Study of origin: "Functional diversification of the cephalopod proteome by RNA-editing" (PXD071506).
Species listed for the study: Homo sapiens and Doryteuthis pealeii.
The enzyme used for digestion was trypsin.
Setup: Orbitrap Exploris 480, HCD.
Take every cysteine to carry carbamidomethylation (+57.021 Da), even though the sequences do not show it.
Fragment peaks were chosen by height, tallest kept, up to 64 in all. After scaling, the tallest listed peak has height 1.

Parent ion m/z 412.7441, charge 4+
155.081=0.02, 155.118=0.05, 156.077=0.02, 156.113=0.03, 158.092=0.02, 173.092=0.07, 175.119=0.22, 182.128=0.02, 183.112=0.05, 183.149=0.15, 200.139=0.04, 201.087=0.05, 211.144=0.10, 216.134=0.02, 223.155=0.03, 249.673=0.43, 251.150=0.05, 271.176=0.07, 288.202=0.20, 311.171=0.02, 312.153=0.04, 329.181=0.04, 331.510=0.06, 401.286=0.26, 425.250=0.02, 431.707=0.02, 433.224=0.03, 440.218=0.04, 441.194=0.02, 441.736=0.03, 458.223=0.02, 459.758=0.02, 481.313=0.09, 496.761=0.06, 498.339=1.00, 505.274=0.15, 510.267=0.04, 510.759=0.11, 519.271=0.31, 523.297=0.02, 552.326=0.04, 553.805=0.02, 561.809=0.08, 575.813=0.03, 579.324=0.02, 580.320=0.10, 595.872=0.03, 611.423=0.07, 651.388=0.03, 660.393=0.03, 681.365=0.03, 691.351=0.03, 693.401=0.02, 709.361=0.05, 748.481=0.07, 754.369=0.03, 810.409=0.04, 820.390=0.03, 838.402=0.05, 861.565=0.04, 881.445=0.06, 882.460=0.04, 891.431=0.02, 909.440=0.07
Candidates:
1) KAEEGGSKLHLPIIR	99%
PTMs: none
Chemical formula: C73H126N22O21
Monoisotopic mass: 1646.9468 Da
Error: +0.3 ppm
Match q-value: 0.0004
Residues whose order the peaks leave open: K1-A2, G5-K8
Peak labels: y1-NH3+ 158.092 | int. AE-CO 173.092 | y1+ 175.119 | b2-H2O+ 182.128 | b2-NH3+ 183.112 | int. LP-CO 183.149 | b2+ 200.139 | int. AE 201.087 | int. LP 211.144 | int. SK 216.134 | int. LH-CO 223.155 | y4++ 249.673 | int. LH 251.150 | y2-NH3+ 271.176 | y2+ 288.202 | b3-H2O+ 311.171 | b3-NH3+ 312.153 | b3+ 329.181 | y3+ 401.286 | b4-NH3+ 441.194 | b9-H2O++ 441.736 | b4+ 458.223 | y4-NH3+ 481.313 | y4+ 498.339 | b10-H2O++ 510.267 | b10-NH3++ 510.759 | b10++ 519.271 | b11++ 575.813 | y11++ 595.872 | y5+ 611.423 | y12-H2O++ 651.388 | y12++ 660.393 | y6+ 748.481 | y7+ 861.565 | b9-H2O+ 882.460